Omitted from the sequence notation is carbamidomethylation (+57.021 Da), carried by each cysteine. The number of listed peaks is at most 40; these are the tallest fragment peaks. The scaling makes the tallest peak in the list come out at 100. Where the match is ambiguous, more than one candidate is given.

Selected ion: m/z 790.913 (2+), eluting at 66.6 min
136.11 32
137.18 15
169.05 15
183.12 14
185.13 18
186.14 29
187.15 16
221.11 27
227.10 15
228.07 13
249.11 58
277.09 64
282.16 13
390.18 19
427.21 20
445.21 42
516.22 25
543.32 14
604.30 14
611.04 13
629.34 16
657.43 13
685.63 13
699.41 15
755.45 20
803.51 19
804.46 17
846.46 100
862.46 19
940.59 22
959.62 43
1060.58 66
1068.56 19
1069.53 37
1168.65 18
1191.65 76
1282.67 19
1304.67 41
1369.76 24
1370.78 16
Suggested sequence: LYIMTLGCLAPYR[Label:13C(6)15N(4)]
How sure: confident, 99%
Modified residues: a heavy SILAC label on R13
Monoisotopic mass: 1579.8130 Da
Explained intensity: 58%
Backbone bonds with an ion: 9 of 12
From protein: N-alpha-acetyltransferase 50 (NAA50, Q9GZZ1)
Protein positions: 72-84
Marked peaks: y7 at 846.46, y10 at 1191.65, y9 at 1060.58, b2 at 277.09, a2 at 249.11, y8 at 959.62, y3 at 445.21, y11 at 1304.67, imm Y at 136.11, y4 at 516.22, y3-H2O at 427.21, b3 at 390.18, y1 at 185.13, y5 at 629.34, b5-H2O at 604.30

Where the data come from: Taxonomy: Homo sapiens. Sample details: strain: HEK293 Flp-In T-REx; material: whole cell lysate; medium: SILAC DMEM high glucose with 10% dialyzed FBS; time: 72 h after siRNA transfection; silac mix: TRABD siRNA versus non-targeting siRNA. The protein sample was treated with trypsin for digestion. The instrument in this experiment was Orbitrap Ascend; ions were fragmented by HCD. Low-resolution MS/MS; allow 0.5 m/z on fragment masses.